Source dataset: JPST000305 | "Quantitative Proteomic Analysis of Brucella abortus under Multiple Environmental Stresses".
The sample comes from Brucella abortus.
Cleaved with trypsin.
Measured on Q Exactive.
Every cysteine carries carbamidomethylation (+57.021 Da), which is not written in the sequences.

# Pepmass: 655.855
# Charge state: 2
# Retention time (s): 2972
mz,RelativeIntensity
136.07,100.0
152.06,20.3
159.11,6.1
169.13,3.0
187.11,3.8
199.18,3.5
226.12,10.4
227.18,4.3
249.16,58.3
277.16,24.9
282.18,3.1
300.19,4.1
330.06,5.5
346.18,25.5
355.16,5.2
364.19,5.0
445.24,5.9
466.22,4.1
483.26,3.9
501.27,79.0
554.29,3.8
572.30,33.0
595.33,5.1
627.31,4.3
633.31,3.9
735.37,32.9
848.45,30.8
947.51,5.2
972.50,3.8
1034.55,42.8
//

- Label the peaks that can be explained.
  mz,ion
501.27,y4
572.30,y5
735.37,y6
848.45,y7
947.51,y8
1034.55,y9
277.16,b2
364.19,b3
483.26,y4-H2O
554.29,y5-H2O
346.18,b3-H2O
445.24,b4-H2O
249.16,a2
159.11,internal SV-CO
187.11,internal SV
226.12,internal PQ
282.18,internal LSV-H2O
300.19,internal LSV
355.16,internal PQE

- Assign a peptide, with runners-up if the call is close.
  #1 YLSVLYAPQEK, 99%